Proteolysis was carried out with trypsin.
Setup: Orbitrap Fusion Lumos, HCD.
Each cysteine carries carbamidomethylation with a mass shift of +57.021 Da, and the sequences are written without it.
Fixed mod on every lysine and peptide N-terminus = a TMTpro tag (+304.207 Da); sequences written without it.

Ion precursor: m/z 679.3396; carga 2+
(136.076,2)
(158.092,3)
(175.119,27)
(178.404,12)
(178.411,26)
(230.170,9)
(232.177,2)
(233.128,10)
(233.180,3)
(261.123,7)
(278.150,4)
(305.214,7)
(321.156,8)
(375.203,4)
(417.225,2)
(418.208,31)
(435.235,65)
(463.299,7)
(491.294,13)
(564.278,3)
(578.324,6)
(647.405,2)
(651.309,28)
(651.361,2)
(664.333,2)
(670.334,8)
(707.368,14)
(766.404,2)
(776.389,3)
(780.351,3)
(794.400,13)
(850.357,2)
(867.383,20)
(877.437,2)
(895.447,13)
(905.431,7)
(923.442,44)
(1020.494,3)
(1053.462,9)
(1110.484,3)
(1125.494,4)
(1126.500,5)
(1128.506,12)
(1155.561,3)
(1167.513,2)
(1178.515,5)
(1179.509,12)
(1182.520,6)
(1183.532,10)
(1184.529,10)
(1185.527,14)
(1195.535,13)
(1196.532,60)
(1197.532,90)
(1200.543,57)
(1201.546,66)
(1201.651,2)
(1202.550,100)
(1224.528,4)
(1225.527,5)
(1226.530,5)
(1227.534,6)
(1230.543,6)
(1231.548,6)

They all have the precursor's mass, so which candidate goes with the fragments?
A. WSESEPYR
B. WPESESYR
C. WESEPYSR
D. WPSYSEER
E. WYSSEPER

Best fit: A
Matching the b and y ions to the spectrum gives 12 for A, 4 for B, 5 for C, 3 for D and 3 for E.

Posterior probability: 99%
Ions assigned: Y immonium 136.076, y1-NH3 158.092, y1 175.119, whole tag 305.214, y2-NH3 321.156, y3-H2O 417.225, y3-NH3 418.208, y3 435.235, a1 463.299, b1 491.294, y4 564.278, b2 578.324, y5 651.309, parent-H2O^2 670.334, b3 707.368, a4 766.404, b4-H2O 776.389, y6 780.351, b4 794.400, y7-NH3 850.357, y7 867.383, a5 895.447, b5-H2O 905.431, b5 923.442, b6 1020.494